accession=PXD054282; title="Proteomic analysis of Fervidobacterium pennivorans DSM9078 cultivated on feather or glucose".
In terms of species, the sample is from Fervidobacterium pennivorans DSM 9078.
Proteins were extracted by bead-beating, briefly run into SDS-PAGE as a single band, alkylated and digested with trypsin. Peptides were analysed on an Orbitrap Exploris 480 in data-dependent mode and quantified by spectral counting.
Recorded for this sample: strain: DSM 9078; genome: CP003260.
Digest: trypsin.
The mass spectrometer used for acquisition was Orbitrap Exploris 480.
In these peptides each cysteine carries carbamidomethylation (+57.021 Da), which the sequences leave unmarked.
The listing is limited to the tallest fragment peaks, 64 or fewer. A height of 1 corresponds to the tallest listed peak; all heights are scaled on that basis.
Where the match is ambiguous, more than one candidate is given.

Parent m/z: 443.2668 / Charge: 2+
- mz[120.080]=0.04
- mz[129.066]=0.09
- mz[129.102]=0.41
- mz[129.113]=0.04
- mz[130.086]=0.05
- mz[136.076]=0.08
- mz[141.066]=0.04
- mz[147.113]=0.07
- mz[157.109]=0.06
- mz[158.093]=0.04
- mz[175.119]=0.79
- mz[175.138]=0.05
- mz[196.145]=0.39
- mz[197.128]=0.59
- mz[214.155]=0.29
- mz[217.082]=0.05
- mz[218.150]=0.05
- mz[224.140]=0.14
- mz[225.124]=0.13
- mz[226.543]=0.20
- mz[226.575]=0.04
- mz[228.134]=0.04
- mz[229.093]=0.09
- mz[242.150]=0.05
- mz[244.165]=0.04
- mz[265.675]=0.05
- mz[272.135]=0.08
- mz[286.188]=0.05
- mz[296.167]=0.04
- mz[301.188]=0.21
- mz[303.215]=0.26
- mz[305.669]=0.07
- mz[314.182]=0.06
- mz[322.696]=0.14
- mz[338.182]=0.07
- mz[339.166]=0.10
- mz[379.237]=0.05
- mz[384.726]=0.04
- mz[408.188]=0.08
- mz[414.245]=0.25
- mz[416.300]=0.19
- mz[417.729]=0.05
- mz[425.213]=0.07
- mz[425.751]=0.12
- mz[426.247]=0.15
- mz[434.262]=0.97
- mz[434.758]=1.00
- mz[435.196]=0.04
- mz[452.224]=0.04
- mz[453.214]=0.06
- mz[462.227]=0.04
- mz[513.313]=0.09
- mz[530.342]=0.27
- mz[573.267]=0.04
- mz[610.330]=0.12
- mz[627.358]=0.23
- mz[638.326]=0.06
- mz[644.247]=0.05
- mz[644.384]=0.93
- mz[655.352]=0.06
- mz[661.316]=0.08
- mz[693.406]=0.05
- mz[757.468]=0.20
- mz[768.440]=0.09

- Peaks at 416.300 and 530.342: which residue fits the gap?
  The peaks are 114.042 apart, matching asparagine (N) with residue mass 114.043.

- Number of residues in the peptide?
  7 residues long.

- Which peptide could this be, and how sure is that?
  QLNNLKR
Estimated probability: 0.99
Alternatives: none

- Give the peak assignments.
  129.113	imm. R
157.109	y1-H2O
158.093	y1-NH3
175.119	y1
214.155	a2
224.140	b2-H2O
225.124	b2-NH3
228.134	int(LN)
229.093	int(NN)
242.150	b2
265.675	y4^2
286.188	y2-NH3
303.215	y2
314.182	y5-NH3^2
322.696	y5^2
338.182	b3-H2O
339.166	b3-NH3
379.237	y6^2
416.300	y3
434.262	parent-H2O^2
434.758	parent-NH3^2
452.224	b4-H2O
453.214	b4-NH3
513.313	y4-NH3
530.342	y4
627.358	y5-NH3
644.384	y5
693.406	b6-H2O
757.468	y6

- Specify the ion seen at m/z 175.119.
  Ion: y1. m/z: 175.119. Corresponds to the last residue (R), charge 1+.